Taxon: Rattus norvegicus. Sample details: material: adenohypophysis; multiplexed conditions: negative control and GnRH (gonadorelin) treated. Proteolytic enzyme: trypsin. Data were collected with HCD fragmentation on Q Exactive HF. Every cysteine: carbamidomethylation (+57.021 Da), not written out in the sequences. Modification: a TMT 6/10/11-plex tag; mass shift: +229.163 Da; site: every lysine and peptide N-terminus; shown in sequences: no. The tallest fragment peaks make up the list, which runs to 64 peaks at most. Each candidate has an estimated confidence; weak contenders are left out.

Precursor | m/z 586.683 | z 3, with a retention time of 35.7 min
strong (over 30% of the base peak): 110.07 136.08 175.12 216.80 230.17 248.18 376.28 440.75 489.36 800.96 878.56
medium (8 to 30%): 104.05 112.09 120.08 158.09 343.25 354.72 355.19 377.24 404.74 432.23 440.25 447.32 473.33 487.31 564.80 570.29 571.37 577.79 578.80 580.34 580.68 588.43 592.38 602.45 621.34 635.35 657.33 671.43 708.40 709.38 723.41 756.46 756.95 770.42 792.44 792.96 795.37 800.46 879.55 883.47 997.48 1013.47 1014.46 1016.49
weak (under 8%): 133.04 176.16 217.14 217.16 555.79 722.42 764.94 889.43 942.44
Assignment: LHREDFEIIK
How sure: low, 50%
Other possibilities: LHREDFEILK - low, 50%
The sequence fits with Ile and with Leu.
Measured neutral mass: 1757.027 Da
Assigned peaks under the best match: 110.07: imm. H; 112.09: imm. R-NH3; 120.08: imm. F; 230.17: whole tag; 343.25: b1; 376.28: y1; 432.23: b5-NH3^2; 440.75: b5^2; 489.36: y2; 570.29: b7-NH3^2; 578.80: b7^2; 580.68: p-H2O^3; 602.45: y3; 635.35: b8^2; 708.40: y9^2; 878.56: y5